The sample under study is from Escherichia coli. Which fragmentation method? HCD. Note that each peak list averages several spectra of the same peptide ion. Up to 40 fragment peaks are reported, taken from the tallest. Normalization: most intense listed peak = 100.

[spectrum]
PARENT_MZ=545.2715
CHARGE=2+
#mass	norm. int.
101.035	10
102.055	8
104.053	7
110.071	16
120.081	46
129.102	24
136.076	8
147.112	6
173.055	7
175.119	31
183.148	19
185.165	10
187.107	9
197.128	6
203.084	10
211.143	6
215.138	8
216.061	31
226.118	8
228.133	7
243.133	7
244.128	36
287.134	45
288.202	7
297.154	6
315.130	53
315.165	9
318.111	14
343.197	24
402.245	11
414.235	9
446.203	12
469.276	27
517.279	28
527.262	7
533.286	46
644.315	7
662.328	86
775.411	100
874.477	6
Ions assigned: y1 +R at 175.12, y2 +I at 288.20, y3 +N at 402.25, y4 +M at 533.29, y5 +E at 662.33, y6 +L at 775.41, y7 +V at 874.48, b1 +[+43.0058]-G at 101.04, b2 +D at 216.06, b3 +V at 315.13, y5-H2O at 644.32, a3 at 287.13, int. LE-CO at 215.14, int. NI at 228.13, int. LE at 243.13, Imm-E at 102.06, Imm-M at 104.05
Top hit: [+43.0058]-GDVLEMNIR (99%)
Modifications: carbamylation on the N-terminus | Molecular formula: C44H76N14O16S | Calculated monoisotopic mass: 1088.5284 Da | Matched intensity: 57% | Protein match: Probable quinol monooxygenase YgiN (ygiN, P0ADU2) | Taxon: Escherichia coli | Residues the ladder does not order: none